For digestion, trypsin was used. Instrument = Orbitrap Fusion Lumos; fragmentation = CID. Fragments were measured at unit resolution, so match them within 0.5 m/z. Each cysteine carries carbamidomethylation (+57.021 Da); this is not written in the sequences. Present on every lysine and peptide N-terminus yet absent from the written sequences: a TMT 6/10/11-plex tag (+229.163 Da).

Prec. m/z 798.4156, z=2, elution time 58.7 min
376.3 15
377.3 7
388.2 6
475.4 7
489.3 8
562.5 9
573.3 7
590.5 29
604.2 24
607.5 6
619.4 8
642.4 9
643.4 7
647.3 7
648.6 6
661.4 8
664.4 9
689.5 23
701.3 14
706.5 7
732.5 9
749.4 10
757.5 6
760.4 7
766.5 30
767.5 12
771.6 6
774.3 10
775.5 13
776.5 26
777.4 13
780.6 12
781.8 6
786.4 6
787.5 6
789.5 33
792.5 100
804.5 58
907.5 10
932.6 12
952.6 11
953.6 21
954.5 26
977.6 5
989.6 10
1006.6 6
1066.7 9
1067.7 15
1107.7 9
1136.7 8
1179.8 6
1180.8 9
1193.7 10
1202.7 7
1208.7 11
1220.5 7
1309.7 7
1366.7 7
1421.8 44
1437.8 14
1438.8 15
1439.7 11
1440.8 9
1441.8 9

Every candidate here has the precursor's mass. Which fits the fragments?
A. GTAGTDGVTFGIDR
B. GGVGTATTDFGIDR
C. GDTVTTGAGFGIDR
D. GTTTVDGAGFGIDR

Choice D, GTTTVDGAGFGIDR. Matched ions (b and y): 10 for A, 6 for B, 10 for C and 18 for D.

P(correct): 99%
What each peak is: {"792.5": "y8", "804.5": "b6", "1421.8": "b13", "789.5": "precursor-H2O++", "590.5": "b4", "776.5": "a6", "689.5": "b5", "775.5": "y8-NH3", "932.6": "b8", "1208.7": "y12", "989.6": "b9", "907.5": "y9", "1193.7": "b11", "664.4": "y6", "1107.7": "y11", "562.5": "a4", "489.3": "b3", "1136.7": "b10", "661.4": "a5", "647.3": "y6-NH3", "1309.7": "y13", "388.2": "b2", "1006.6": "y10", "607.5": "y5", "786.4": "b6-H2O"}